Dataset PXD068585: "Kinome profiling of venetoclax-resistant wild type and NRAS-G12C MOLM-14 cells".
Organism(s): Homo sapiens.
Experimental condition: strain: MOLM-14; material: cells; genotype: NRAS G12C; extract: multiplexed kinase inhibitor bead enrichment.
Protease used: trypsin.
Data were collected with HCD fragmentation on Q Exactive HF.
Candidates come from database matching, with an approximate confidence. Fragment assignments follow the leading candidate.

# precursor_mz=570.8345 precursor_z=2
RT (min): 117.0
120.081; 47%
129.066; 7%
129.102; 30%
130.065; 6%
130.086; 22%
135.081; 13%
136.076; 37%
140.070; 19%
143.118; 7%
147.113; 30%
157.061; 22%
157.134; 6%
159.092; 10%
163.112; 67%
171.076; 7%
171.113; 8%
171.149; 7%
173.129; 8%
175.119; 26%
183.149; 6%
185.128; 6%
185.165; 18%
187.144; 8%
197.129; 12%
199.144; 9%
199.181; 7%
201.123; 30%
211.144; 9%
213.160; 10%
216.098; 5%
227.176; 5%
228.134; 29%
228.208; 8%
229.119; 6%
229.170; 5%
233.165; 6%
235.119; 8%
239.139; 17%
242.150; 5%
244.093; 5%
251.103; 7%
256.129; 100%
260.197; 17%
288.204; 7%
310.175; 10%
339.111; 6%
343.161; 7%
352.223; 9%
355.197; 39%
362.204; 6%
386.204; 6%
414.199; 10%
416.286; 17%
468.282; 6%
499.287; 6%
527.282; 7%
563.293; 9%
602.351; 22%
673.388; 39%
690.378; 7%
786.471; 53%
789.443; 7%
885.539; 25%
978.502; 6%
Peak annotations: 147.113 y1 +K, 260.197 y2 +L, 416.286 y4 +GV, 602.351 y6 +AD, 673.388 y7 +A, 786.471 y8 +I, 885.539 y9 +V, 157.061 b1 +(ac)-N, 256.129 b2 +V, 355.197 b3 +V, 468.282 b4 +I, 129.102 y1-H2O, 130.086 y1-NH3, 129.066 a1, 228.134 a2, 157.134 int(IA-CO), 171.149 int(VV-CO), 185.128 int(IA), 185.165 int(VI-CO), 199.144 int(VV), 213.160 int(VI), 244.093 int(ADG), 343.161 int(ADGV)
Best candidate: (ac)-NVVIAADGVLK
Certainty: fairly high
Not ruled out: nothing close
Formula: C51H89N13O16
Theoretical neutral mass: 1139.6550 Da
Mass error: -0.5 ppm
Backbone bonds with an ion: 8 of 10
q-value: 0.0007
Protein match: Mitogen-activated protein kinase kinase kinase 20 (MAP3K20, Q9NYL2)
Location: 138-148